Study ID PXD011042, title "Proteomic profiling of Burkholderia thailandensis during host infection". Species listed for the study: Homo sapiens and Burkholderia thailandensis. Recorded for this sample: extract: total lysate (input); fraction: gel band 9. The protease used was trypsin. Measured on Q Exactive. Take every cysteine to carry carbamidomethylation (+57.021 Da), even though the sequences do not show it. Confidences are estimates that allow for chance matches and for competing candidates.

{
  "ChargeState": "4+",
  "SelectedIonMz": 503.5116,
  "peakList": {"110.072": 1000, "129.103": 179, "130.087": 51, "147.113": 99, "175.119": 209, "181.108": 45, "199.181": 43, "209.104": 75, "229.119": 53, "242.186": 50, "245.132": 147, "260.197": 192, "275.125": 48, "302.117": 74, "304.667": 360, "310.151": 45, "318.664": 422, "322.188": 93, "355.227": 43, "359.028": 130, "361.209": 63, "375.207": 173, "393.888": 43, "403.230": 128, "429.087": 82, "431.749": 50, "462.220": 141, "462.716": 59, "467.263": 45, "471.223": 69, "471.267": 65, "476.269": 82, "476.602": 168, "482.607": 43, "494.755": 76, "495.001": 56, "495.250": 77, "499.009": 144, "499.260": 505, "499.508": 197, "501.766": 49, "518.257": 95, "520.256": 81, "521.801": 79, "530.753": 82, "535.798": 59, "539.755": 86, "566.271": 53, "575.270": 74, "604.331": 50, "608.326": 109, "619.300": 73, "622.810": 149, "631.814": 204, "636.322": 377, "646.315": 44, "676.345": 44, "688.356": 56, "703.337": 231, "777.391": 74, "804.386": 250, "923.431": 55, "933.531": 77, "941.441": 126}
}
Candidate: DRLNHLLAHHTGQDVER
Reliability: very high, 99%
Modifications: none; Elemental formula: C84H135N31O27; Mass error: +1.5 ppm; Matched intensity: 68%; Source protein: ATP-dependent Clp protease proteolytic subunit (clpP, Q2SWQ6); Protein's organism: Burkholderia thailandensis; Neutral mass: 2010.017 Da; Order not shown by the fragments: D1-N4, V15-E16
Fragment matches: 175.119 -> y1, 403.230 -> y3, 518.257 -> y4, 646.315 -> y5, 703.337 -> y6, 804.386 -> y7, 941.441 -> y8, 471.223 -> y8 2+, 539.755 -> y9 2+, 575.270 -> y10 2+, 631.814 -> y11 2+, 688.356 -> y12 2+, 499.260 -> b4, 636.322 -> b5, 318.664 -> b5 2+, 375.207 -> b6 2+, 431.749 -> b7 2+, 933.531 -> b8, 467.263 -> b8 2+, 535.798 -> b9 2+, 604.331 -> b10 2+, 923.431 -> y8-H2O, 462.220 -> y8-H2O 2+, 462.716 -> y8-NH3 2+, 530.753 -> y9-H2O 2+, 566.271 -> y10-H2O 2+, 622.810 -> y11-H2O 2+, 619.300 -> b5-NH3, 310.151 -> b5-NH3 2+, 471.267 -> a4, 608.326 -> a5, 499.009 -> parent-H2O 4+, 181.108 -> internal-AH-CO, 209.104 -> internal-AH, 229.119 -> internal-VE, 275.125 -> internal-HH, 322.188 -> internal-LAH, 110.072 -> immonium H